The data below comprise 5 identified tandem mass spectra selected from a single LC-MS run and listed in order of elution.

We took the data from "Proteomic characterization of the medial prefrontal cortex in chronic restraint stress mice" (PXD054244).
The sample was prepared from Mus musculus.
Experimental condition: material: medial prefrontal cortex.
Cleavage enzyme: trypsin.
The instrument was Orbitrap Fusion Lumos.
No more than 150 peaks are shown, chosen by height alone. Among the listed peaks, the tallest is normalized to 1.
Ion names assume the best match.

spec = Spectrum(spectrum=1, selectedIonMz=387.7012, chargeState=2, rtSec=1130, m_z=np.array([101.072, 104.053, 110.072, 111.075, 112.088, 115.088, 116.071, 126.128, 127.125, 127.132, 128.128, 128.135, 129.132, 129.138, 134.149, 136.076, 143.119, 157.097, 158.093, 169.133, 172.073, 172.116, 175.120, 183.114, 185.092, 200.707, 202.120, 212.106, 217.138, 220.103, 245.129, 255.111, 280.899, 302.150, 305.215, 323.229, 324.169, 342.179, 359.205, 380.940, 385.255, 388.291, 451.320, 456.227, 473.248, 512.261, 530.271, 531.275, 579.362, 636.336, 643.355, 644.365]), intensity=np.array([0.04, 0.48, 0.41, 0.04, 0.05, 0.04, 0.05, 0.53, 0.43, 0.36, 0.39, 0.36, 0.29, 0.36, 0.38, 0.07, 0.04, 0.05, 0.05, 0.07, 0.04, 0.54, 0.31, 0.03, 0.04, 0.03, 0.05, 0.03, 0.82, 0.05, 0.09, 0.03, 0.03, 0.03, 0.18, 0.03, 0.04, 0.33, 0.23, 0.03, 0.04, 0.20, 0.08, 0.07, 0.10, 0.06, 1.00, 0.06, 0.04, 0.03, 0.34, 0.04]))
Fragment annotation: y1 = 175.12, y3 = 359.21, y4 = 473.25, y5 = 530.27, y6 = 643.36, b2 = 245.13, y1-NH3 = 158.09, y3-NH3 = 342.18, y5-H2O = 512.26, a2 = 217.14, internal-PS-CO = 157.10, internal-GN = 172.07, internal-PS = 185.09, Imm-M = 104.05, Imm-R-NH3 = 112.09, y5 13C = 531.28
Candidate: MLGNPSR
ID confidence: 90%
Could also be: nothing close
Precursor error: +3.1 ppm

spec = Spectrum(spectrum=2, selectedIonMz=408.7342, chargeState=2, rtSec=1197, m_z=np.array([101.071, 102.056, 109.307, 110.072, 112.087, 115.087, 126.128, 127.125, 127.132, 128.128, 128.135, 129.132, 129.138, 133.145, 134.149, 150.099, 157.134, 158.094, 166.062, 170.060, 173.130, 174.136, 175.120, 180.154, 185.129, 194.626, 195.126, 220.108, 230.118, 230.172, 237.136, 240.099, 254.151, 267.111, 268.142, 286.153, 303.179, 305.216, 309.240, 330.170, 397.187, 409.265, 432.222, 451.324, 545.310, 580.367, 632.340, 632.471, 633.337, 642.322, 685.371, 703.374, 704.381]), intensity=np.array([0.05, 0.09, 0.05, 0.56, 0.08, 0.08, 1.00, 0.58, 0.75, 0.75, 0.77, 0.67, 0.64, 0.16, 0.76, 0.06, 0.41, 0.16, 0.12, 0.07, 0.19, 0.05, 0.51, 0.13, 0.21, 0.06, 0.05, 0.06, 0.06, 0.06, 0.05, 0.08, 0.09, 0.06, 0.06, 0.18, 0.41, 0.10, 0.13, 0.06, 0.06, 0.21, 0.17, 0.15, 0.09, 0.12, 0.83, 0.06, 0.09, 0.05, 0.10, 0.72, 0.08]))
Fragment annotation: y1 = 175.12, y2 = 303.18, y3 = 432.22, y4 = 545.31, y5 = 632.34, y6 = 703.37, b2 = 185.13, y1-NH3 = 158.09, y2-NH3 = 286.15, y6-H2O = 685.37, b3-H2O = 254.15, a2 = 157.13, internal-SLE = 330.17, Imm-Q = 101.07, Imm-E = 102.06, Imm-R-NH3 = 112.09, y5 13C = 633.34, y6 13C = 704.38
Candidate: IASLEQR
ID confidence: 95%
Could also be: nothing close
Precursor error: +4.6 ppm

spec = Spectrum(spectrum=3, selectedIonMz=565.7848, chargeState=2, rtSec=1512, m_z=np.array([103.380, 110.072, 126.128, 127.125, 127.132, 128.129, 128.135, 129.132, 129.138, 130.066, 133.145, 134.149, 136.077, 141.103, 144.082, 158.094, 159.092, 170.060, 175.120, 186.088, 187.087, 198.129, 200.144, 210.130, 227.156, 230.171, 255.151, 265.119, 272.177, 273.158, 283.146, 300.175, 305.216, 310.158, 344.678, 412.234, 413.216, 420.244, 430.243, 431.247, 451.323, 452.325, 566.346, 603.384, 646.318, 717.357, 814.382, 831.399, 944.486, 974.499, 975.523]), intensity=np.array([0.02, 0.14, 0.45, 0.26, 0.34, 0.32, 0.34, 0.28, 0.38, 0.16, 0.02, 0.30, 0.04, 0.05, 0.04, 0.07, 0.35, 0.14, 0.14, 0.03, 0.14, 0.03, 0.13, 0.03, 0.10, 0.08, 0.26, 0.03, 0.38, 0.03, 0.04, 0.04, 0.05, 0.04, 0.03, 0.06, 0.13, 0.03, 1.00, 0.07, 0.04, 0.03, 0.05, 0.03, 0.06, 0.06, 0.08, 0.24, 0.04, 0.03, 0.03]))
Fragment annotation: y1 = 175.12, y4 = 430.24, y6 = 646.32, y7 = 717.36, y8 = 831.40, y9 = 944.49, b2 = 300.18, y1-NH3 = 158.09, y4-H2O = 412.23, y4-NH3 = 413.22, a2 = 272.18, internal-NA = 186.09, Imm-W = 159.09, y4 13C = 431.25
Candidate: WINATDPSAR
ID confidence: 98%
Could also be: nothing close
Precursor error: +3.0 ppm

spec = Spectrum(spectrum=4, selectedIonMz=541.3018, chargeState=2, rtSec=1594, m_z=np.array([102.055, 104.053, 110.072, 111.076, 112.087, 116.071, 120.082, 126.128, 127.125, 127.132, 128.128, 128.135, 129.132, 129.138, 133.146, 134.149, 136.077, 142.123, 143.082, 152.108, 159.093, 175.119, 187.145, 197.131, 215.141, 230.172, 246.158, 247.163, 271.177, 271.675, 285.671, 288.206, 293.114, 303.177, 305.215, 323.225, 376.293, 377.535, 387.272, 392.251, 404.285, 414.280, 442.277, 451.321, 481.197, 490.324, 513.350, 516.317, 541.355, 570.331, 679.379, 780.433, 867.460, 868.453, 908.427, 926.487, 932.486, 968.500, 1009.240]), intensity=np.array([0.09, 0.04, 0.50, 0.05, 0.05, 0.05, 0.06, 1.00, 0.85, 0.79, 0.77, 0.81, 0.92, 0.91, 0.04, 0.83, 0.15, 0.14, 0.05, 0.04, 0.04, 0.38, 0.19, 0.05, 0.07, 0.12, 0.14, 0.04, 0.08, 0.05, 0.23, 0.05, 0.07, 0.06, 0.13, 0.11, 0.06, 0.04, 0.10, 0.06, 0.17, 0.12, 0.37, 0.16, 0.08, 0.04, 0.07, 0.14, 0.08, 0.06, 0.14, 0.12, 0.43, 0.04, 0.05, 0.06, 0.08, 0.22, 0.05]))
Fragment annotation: y1 = 175.12, y2 = 288.21, y3 = 387.27, y4 = 516.32, y5 = 679.38, y6 = 780.43, y7 = 867.46, y8 = 968.50, b2 = 215.14, y2-NH3 = 271.18, b2-H2O = 197.13, a2 = 187.15, Imm-E = 102.06, Imm-R-NH3 = 112.09, Imm-Y = 136.08
Candidate: ITSTYEVIR
ID confidence: 99%
Could also be: nothing close
Precursor error: +6.9 ppm

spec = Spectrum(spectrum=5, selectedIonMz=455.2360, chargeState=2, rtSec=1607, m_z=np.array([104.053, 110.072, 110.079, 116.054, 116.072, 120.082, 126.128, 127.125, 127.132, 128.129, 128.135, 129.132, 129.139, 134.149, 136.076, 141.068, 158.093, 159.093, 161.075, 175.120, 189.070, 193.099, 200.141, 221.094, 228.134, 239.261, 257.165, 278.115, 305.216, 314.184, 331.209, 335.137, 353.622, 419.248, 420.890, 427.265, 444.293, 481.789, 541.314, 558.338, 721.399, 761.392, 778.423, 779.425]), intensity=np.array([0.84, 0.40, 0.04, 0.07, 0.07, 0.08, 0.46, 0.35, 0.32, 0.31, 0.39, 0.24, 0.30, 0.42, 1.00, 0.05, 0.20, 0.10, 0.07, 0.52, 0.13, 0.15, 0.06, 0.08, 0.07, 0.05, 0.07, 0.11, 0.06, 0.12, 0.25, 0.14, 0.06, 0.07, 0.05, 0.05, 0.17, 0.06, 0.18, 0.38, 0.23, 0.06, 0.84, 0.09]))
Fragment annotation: y1 = 175.12, y3 = 331.21, y4 = 444.29, y5 = 558.34, y6 = 721.40, y7 = 778.42, b2 = 189.07, y1-NH3 = 158.09, y2-NH3 = 257.17, y3-NH3 = 314.18, y4-NH3 = 427.27, y5-NH3 = 541.31, y7-NH3 = 761.39, a2 = 161.08, internal-GY-CO = 193.10, internal-NI-CO = 200.14, internal-GY = 221.09, internal-NI = 228.13, internal-YN = 278.12, internal-GYN = 335.14, Imm-M = 104.05, Imm-Y = 136.08, y7 13C = 779.43
Candidate: MGYNIGVR
ID confidence: 95%
Could also be: nothing close
Precursor error: +4.0 ppm